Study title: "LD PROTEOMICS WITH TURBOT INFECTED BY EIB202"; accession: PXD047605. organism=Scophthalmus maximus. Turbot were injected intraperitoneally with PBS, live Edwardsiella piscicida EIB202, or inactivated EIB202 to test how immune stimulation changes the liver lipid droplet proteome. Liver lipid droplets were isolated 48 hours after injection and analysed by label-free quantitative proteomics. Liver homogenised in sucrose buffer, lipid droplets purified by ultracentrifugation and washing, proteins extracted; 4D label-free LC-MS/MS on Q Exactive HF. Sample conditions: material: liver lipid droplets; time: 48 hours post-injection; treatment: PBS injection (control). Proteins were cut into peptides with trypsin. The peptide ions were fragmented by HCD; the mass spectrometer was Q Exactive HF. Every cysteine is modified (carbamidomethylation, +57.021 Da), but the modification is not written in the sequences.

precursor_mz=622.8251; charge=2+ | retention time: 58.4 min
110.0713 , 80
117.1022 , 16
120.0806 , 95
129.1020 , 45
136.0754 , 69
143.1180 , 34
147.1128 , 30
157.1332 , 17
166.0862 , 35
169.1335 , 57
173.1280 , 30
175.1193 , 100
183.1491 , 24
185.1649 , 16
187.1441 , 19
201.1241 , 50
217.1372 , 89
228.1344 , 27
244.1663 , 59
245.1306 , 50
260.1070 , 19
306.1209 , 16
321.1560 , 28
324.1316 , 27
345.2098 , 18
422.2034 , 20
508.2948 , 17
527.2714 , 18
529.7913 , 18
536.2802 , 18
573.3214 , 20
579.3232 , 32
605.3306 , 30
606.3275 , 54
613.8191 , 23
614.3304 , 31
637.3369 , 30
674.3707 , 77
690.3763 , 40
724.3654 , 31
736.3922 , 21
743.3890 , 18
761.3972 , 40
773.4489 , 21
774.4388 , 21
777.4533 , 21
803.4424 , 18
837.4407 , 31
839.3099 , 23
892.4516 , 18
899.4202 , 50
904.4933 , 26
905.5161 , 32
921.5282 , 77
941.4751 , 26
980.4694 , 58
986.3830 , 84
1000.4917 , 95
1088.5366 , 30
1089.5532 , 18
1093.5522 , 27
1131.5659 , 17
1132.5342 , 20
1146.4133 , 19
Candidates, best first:
#1 IMYLSDSFLR | 90%
Modifications: none; Chemical formula: C57H89N13O16S; Calculated mass: 1243.6271 Da; Mass error: +6.9 ppm; Precursor neutral mass: 1243.636 Da; Order taken from the database: D6-L9
Identified fragments: y(1)+ at 175.1193 | y(5)+ at 637.3369 | y(6)+ at 724.3654 | y(7)+ at 837.4407 | y(8)+ at 1000.4917 | y(9)+ at 1131.5659 | b(2)+ at 245.1306 | a(2)+ at 217.1372 | parent-H2O++ at 613.8191 | imm F at 120.0806 | imm Y at 136.0754
Likely also present: GLEHVTVEDLVTEVTPK, charge 3, m/z 622.67; its peaks: y(1)+ at 147.1128 | y(2)+ at 244.1663 | b(5)+ at 536.2802 | y(5)+ at 573.3214 | y(6)+ at 674.3707 | b(9)+ at 980.4694 | b(10)+ at 1093.5522